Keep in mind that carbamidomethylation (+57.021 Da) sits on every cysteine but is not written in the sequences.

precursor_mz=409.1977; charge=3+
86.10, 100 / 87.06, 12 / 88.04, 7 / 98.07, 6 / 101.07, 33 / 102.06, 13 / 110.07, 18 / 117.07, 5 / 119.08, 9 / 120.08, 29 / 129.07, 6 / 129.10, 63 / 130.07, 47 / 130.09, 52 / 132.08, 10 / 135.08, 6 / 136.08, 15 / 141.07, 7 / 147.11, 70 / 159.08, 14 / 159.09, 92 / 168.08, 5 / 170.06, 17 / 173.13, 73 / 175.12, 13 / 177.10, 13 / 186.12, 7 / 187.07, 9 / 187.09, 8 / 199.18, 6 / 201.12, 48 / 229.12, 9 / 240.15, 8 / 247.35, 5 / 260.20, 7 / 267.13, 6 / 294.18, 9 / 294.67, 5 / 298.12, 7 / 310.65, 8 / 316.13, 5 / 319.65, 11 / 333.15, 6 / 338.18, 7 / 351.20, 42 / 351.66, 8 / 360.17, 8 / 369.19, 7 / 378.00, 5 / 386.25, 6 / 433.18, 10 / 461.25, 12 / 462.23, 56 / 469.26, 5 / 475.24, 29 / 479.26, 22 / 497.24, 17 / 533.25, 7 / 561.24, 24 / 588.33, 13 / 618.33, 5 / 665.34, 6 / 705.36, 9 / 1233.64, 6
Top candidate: M(+15.99)REQWQGFK [confident]
Monoisotopic mass: 1224.5710 Da | Precursor error: +0.2 ppm | Protein match: Formate acetyltransferase (pflB, E6MHQ6) | Position in protein: 1-9 | Organism: Pseudoramibacter alactolyticus | Precursor neutral mass: 1224.571 Da
Annotation:
147.11: y1 +K
294.18: y2 +F
351.20: y3 +G
479.26: y4 +Q
665.34: y5 +W
433.18: b3 +M(+15.99)RE
561.24: b4 +Q
129.10: y1-H2O
130.09: y1-NH3
461.25: y4-H2O
462.23: y4-NH3
240.15: b2-CH4SO
497.24: b4-CH4SO
533.25: a4
333.15: internal QGF
101.07: imm(Q)
102.06: imm(E)
120.08: imm(F)
159.09: imm(W)

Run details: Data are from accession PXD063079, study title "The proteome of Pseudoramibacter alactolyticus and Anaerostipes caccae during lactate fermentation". Species in the dataset: Anaerostipes caccae and Pseudoramibacter alactolyticus. The sample: material: cells; time: mid-exponential phase. Proteins were digested with trypsin. Mass spectrometer Q Exactive, fragmentation HCD.